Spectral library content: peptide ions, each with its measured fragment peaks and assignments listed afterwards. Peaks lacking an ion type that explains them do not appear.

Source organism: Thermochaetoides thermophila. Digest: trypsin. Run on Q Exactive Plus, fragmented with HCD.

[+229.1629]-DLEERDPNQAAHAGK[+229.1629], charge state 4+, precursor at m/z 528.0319
970.460 → 3 "b6-17"
803.394 → 3 "b12^2+"
734.864 → 100 "b11^2+"
726.349 → 3 "b11-17^2+"
716.365 → 4 "b4"
712.429 → 8 "y5"
699.346 → 61 "b10^2+"
690.833 → 3 "b10-17^2+"
663.827 → 38 "b9^2+"
641.392 → 17 "y4"
599.798 → 19 "b8^2+"
588.976 → 3 "y14^3+"
587.322 → 18 "b3"
561.814 → 9 "y9^2+"
559.611 → 5 "b13^3+"
559.327 → 3 "a3"
542.778 → 3 "b7^2+"
535.931 → 9 "b12^3+"
523.780 → 4 "precursor-17^4+"
523.528 → 2 "precursor-18^4+"
508.268 → 12 "y12^3+"
504.333 → 84 "y3"
494.250 → 22 "b6^2+"
465.254 → 2 "y11^3+"
436.736 → 2 "b5^2+"
433.296 → 56 "y2"
376.274 → 8 "y1"
356.717 → 3 "y5^2+"
345.196 → 7 "b1"
340.160 → 2 "internal PNQ"
321.199 → 32 "y4^2+"
230.170 → 9 "tag ion"
209.103 → 6 "internal AH"
181.108 → 4 "internal AH-28"
110.071 → 53 "immonium H"
Assignment confidence: almost certain

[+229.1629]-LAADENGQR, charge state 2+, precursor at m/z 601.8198
1028.525 → 24 "b8"
1000.524 → 9 "a8"
900.461 → 25 "b7"
860.383 → 77 "y8"
843.441 → 26 "b6"
789.350 → 27 "y7"
729.395 → 47 "b5"
718.311 → 15 "y6"
701.403 → 8 "a5"
593.309 → 34 "precursor-17^2+"
592.814 → 20 "precursor-18^2+"
485.328 → 19 "b3"
474.240 → 31 "y4"
457.213 → 6 "y4-17"
414.290 → 30 "b2"
343.253 → 42 "b1"
315.258 → 21 "a1"
230.170 → 100 "tag ion"
175.118 → 60 "y1"
158.091 → 13 "y1-17"
112.086 → 7 "immonium R-17"
102.054 → 7 "immonium E"
Assignment confidence: almost certain